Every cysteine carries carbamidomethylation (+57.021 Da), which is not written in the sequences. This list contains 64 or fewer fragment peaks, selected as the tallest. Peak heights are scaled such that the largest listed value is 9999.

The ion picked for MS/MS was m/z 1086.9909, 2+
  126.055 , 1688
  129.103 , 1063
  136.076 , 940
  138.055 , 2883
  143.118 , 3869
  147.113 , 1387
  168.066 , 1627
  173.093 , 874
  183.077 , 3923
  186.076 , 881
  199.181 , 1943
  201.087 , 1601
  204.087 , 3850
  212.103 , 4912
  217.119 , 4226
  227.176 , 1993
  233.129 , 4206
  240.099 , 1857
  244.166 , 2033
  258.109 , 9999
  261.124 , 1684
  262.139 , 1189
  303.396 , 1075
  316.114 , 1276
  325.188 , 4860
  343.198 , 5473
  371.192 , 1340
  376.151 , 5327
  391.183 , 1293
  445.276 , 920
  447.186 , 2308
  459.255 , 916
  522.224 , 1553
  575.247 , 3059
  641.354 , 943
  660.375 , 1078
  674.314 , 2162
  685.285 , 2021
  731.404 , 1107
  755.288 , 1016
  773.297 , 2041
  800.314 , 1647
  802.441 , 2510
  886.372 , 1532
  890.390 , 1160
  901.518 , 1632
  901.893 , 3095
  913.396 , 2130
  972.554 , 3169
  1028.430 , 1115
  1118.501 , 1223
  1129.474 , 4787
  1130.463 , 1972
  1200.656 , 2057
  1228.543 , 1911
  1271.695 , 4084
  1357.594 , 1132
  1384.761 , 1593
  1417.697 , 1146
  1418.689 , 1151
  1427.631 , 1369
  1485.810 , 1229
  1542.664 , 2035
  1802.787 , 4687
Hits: {"EAGIPYDAQVTDIDYMEDK": 0.99}
PTMs: none
Formula: C94H141N21O36S
Monoisotopic mass: 2171.9569 Da
Precursor error: +4.8 ppm
Cleavages seen: 15 of 18
Source protein: Sucrase-isomaltase, intestinal (Sis, F8VQM5)
Protein positions: 367-385
Taxon: Mus musculus
Observed mass: 2171.967 Da
Marked peaks:
- 147.113: y1
- 262.139: y2
- 391.183: y3
- 522.224: y4
- 685.285: y5
- 800.314: y6
- 913.396: y7
- 1028.430: y8
- 1129.474: y9
- 1228.543: y10
- 1427.631: y12
- 1542.664: y13
- 1802.787: y15
- 901.893: y15++
- 201.087: b2
- 258.109: b3
- 371.192: b4
- 129.103: y1-H2O
- 183.077: b2-H2O
- 240.099: b3-H2O
- 173.093: a2
- 343.198: a4
- 376.151: internal PYD
- 447.186: internal PYDA
- 575.247: internal PYDAQ
- 674.314: internal PYDAQV
- 136.076: immonium Y

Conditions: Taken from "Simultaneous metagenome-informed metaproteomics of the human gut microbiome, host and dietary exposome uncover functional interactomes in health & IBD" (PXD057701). The study covers Homo sapiens and Mus musculus. The digesting enzyme was trypsin. The data were collected using HCD fragmentation.